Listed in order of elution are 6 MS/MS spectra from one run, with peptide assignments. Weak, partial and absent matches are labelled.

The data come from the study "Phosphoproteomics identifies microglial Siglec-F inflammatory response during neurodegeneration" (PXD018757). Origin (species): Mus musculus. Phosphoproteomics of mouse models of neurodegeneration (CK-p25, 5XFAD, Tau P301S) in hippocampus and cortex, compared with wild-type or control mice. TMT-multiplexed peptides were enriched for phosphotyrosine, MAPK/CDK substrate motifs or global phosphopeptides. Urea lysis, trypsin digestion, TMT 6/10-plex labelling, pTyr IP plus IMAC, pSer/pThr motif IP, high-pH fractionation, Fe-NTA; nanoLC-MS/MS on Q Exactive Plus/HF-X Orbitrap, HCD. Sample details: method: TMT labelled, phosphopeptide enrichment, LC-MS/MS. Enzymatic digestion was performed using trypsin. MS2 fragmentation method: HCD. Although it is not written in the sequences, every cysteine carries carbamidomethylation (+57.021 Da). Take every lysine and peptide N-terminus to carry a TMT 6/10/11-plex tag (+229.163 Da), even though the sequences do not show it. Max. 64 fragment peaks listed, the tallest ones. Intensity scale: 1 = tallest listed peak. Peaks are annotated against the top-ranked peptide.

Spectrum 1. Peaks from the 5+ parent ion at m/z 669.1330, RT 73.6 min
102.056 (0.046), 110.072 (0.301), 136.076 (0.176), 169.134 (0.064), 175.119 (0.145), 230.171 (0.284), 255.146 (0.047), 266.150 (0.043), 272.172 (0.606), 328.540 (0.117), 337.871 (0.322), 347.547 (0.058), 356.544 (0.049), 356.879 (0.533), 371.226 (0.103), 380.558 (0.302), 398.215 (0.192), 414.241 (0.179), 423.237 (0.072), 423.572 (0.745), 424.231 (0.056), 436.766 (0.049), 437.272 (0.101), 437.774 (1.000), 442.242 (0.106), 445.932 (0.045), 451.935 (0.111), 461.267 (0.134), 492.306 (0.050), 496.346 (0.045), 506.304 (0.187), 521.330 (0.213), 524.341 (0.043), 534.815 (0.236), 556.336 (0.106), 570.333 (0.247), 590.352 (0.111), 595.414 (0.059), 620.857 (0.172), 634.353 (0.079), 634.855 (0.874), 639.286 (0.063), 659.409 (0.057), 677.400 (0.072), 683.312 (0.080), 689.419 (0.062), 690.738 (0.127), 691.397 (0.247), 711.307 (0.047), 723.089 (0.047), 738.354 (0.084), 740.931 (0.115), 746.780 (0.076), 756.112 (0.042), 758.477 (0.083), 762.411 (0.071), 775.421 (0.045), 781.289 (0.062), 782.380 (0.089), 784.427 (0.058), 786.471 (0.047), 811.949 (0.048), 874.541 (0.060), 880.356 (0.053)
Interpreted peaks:
y1: 175.119
y2: 272.172
b4: 874.541
b4 2+: 437.774
b5 2+: 506.304
b5 3+: 337.871
b6 2+: 534.815
b6 3+: 356.879
b7 2+: 570.333
b7 3+: 380.558
b8 2+: 634.855
b8 3+: 423.572
b9 2+: 691.397
b9 3+: 461.267
b10 2+: 740.931
y2-NH3: 255.146
y4-H3PO4: 442.242
y7-H3PO4: 781.289
y8-H3PO4: 880.356
int(YK): 521.330
immonium E: 102.056
immonium H: 110.072
immonium Y: 136.076
cleaved tag: 230.171
Sequence: AKTDHGAEIVYKS[+79.9663]PVVS[+79.9663]GDTS[+79.9663]PR, favoured, 70% / AKTDHGAEIVY[+79.9663]KSPVVS[+79.9663]GDTS[+79.9663]PR, outside chance, 15% / AKTDHGAEIVYKS[+79.9663]PVVS[+79.9663]GDT[+79.9663]SPR, outside chance, 5%
Localization is not certain.

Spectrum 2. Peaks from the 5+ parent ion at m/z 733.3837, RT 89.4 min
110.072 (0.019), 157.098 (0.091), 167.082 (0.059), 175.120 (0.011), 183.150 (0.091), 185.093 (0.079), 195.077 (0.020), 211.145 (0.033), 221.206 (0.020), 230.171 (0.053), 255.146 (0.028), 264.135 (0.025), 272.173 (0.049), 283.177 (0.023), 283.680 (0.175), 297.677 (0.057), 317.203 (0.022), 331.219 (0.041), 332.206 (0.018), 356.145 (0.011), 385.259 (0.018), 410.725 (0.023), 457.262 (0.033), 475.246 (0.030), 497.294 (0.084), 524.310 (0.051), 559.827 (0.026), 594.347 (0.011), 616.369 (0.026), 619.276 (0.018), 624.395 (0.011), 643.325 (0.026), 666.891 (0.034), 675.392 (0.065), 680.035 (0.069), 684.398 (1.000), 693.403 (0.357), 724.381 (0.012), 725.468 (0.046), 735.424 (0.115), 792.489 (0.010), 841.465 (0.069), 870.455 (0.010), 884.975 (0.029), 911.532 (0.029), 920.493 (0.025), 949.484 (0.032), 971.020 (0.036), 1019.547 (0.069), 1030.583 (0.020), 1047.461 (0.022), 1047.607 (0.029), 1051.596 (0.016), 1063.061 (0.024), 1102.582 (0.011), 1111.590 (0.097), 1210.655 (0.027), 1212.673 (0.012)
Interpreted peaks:
y1: 175.120
y2: 272.173
y5: 624.395
y7: 792.489
y10: 1047.607
y10 2+: 524.310
y11 2+: 559.827
y12 2+: 616.369
y13 2+: 666.891
y14 2+: 735.424
y16 2+: 841.465
y17 2+: 884.975
y18 2+: 920.493
y19 2+: 971.020
y20 2+: 1019.547
y20 3+: 680.035
y21 2+: 1063.061
y22 2+: 1111.590
b1: 331.219
y2-NH3: 255.146
y10-NH3: 1030.583
y22-H2O 2+: 1102.582
b3-H2O: 497.294
b4-H2O: 594.347
b7-H2O: 949.484
int(PEE): 356.145
immonium H: 110.072
cleaved tag: 230.171
Sequence: TPSPPEEPS[+79.9663]PLPSPTASPN[+0.9840]HTLAPASPAPVRPR, probable, 85% / TPS[+79.9663]PPEEPSPLPSPTASPNHTLAPASPAPVRPR selected as M+1, outside chance, 5%

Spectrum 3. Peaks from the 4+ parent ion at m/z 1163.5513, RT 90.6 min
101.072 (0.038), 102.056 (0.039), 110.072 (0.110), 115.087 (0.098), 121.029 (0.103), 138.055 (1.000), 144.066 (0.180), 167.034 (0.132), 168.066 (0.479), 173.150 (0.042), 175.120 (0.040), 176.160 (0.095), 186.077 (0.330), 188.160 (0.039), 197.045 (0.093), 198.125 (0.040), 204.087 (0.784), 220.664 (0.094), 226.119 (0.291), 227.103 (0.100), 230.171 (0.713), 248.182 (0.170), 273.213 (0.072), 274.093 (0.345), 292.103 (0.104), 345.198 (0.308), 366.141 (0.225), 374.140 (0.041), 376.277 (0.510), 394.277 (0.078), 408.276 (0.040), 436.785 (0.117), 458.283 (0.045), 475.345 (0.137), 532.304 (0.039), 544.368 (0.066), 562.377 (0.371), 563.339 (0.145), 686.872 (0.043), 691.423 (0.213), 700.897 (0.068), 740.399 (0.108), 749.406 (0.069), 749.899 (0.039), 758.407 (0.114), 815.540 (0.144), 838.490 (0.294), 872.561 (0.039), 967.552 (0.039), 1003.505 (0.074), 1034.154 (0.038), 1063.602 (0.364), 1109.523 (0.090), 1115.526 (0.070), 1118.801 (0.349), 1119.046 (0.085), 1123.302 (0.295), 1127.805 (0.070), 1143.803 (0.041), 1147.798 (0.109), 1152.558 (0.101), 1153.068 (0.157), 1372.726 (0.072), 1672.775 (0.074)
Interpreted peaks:
y1: 376.277
y2: 475.345
y3: 562.377
y4: 691.423
y5: 838.490
y7: 1063.602
y7 2+: 532.304
b1: 345.198
b2: 458.283
b3: 815.540
b3 2+: 408.276
b4: 872.561
b4 2+: 436.785
b9 2+: 700.897
b10 2+: 758.407
y3-H2O: 544.368
y10-CH4SO: 1372.726
b7-H2O 2+: 563.339
b10-H2O 2+: 749.406
b10-NH3 2+: 749.899
int(PEM[+15.9949]): 374.140
immonium Q: 101.072
immonium E: 102.056
cleaved tag: 230.171
Sequence: DLKGPSSQEDESGGLEDS[+79.9663]PDRGACSTPEM[+15.9949]PQFESVK selected as M+1, outside chance, 30% / DLKGPSSQEDESGGLEDSPDRGACST[+79.9663]PEM[+15.9949]PQFESVK selected as M+1, outside chance, 25% / DLKGPSS[+79.9663]QEDESGGLEDSPDRGACSTPEM[+15.9949]PQFESVK selected as M+1, outside chance, 10% / DLKGPS[+79.9663]SQEDESGGLEDSPDRGACSTPEM[+15.9949]PQFESVK selected as M+1, outside chance, 10%
Localization is not certain.

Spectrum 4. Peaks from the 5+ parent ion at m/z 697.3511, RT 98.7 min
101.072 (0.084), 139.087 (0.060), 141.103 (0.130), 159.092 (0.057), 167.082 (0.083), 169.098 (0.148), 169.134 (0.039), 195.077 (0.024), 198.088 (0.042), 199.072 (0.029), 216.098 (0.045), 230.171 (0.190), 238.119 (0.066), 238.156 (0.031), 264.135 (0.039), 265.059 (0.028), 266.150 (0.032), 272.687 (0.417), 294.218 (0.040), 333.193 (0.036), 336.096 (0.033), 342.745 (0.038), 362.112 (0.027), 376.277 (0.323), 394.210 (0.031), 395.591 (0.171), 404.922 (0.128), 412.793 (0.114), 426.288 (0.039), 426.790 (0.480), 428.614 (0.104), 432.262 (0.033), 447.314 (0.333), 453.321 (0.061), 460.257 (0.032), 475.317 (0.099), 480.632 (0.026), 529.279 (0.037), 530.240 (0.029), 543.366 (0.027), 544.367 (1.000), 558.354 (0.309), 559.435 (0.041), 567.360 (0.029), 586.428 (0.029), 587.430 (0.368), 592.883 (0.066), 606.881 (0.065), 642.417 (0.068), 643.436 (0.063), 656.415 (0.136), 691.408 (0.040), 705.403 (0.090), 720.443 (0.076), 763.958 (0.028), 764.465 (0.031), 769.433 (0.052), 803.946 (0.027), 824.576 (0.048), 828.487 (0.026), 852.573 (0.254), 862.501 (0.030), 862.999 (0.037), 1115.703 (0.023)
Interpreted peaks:
y1: 376.277
y2: 447.314
y3: 544.367
y3 2+: 272.687
y4: 643.436
b1: 587.430
b1 2+: 294.218
b2 2+: 342.745
b4: 852.573
b4 2+: 426.790
b5 2+: 475.317
b9 2+: 705.403
b10 2+: 769.433
b7-H3PO4: 1115.703
b7-H3PO4 2+: 558.354
b8-H3PO4 2+: 606.881
b9-H3PO4 2+: 656.415
b10-H3PO4 2+: 720.443
b11-H3PO4 2+: 763.958
b11-H2O 2+: 803.946
a1: 559.435
a4: 824.576
int(PA-CO): 141.103
int(PA): 169.098
int(QS-H2O): 198.088
int(QS): 216.098
int(PS[+79.9663]): 265.059
int(PPA): 266.150
int(S[+79.9663]PA): 336.096
int(PPS[+79.9663]): 362.112
int(PPAPP): 460.257
immonium Q: 101.072
immonium W: 159.092
cleaved tag: 230.171
b11-H3PO4 2+ 13C: 764.465
Sequence: KPPAPPS[+79.9663]PVQSQS[+79.9663]PSTNWS[+79.9663]PAVPAK, uncertain, 55% / KPPAPPS[+79.9663]PVQSQSPS[+79.9663]TNWS[+79.9663]PAVPAK, outside chance, 15% / KPPAPPS[+79.9663]PVQSQSPST[+79.9663]NWS[+79.9663]PAVPAK, outside chance, 10% / KPPAPPS[+79.9663]PVQS[+79.9663]QSPSTNWS[+79.9663]PAVPAK, outside chance, 5%
Localization is not certain.

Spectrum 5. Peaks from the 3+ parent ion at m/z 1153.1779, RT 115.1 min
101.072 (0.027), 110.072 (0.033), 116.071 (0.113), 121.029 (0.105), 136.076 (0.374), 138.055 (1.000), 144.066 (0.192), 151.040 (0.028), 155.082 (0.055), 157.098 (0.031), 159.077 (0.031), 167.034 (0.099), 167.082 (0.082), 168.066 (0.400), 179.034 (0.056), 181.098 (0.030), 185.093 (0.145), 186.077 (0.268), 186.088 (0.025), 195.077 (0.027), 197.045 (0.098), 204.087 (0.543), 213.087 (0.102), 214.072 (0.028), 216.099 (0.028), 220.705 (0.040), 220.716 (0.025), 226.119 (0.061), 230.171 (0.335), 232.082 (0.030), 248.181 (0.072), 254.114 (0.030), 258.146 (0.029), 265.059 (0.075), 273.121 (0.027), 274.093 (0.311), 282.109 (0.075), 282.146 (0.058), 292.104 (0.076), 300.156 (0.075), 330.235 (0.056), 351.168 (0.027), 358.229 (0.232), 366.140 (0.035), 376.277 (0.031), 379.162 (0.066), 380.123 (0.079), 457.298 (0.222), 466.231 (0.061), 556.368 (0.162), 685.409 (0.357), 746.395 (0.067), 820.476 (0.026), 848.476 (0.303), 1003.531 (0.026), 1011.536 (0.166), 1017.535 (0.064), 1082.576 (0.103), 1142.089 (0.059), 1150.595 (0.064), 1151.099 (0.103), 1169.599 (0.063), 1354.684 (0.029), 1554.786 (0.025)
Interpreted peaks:
y1: 116.071
y3: 380.123
b1: 358.229
b2: 457.298
b3: 556.368
b4: 685.409
b5: 848.476
b6: 1011.536
b7: 1082.576
b8: 1169.599
b10: 1354.684
b12: 1554.786
y2-H3PO4: 185.093
y2-H2O: 265.059
y3-H3PO4: 282.146
y5-H3PO4: 466.231
b20-H3PO4 2+: 1150.595
a1: 330.235
a5: 820.476
int(PGA): 226.119
int(GIS): 258.146
int(SQG): 273.121
immonium Q: 101.072
immonium Y: 136.076
cleaved tag: 230.171
b20-H3PO4 2+ 13C: 1151.099
Sequence: QVVEYYASQGISPGAPRPST[+79.9663]PAM[+15.9949]T[+79.9663]PSPS[+79.9663]P, outside chance, 25% / QVVEYYASQGIS[+79.9663]PGAPRPSTPAM[+15.9949]T[+79.9663]PSPS[+79.9663]P, outside chance, 15% / QVVEYYASQGISPGAPRPS[+79.9663]TPAM[+15.9949]T[+79.9663]PSPS[+79.9663]P, outside chance, 10% / QVVEYYASQGIS[+79.9663]PGAPRPST[+79.9663]PAM[+15.9949]T[+79.9663]PSPSP, outside chance, 5%
Localization is not certain.

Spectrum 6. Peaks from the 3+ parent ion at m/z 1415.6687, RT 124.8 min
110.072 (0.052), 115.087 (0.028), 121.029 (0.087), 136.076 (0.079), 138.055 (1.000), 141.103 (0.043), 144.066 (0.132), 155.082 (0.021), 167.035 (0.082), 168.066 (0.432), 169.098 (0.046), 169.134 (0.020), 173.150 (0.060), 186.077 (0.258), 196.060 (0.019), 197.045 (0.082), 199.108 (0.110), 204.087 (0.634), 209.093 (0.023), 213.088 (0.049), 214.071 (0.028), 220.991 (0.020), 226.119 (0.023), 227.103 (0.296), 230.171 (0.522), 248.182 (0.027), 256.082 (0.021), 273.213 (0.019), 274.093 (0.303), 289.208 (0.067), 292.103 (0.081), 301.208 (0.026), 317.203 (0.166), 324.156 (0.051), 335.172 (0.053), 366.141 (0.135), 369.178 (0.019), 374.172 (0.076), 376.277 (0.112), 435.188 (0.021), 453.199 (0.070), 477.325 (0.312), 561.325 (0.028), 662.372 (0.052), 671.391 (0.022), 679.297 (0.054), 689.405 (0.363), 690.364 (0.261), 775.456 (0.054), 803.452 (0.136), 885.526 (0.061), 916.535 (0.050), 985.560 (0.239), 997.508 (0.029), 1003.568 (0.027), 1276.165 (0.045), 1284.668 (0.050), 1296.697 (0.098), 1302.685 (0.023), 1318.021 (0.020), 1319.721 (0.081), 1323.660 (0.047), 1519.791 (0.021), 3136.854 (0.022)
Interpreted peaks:
y1: 376.277
y2: 477.325
y4: 689.405
y6: 885.526
b1: 317.203
b3: 561.325
b4: 690.364
b5: 803.452
b6: 916.535
b7: 1003.568
y4-H2O: 671.391
b7-H2O: 985.560
a1: 289.208
a4: 662.372
a5: 775.456
int(APG): 226.119
int(PPE): 324.156
int(PFE): 374.172
cleaved tag: 230.171
Sequence: SPFEIISPPAS[+79.9663]PPEM[+15.9949]TGQRVPS[+79.9663]APGQES[+79.9663]PVPDTK, outside chance, 30% / SPFEIIS[+79.9663]PPAS[+79.9663]PPEM[+15.9949]TGQRVPSAPGQES[+79.9663]PVPDTK, outside chance, 25% / SPFEIISPPAS[+79.9663]PPEM[+15.9949]T[+79.9663]GQRVPSAPGQES[+79.9663]PVPDTK, outside chance, 15% / SPFEIIS[+79.9663]PPASPPEM[+15.9949]TGQRVPS[+79.9663]APGQES[+79.9663]PVPDTK, outside chance, 5%
Localization is not certain.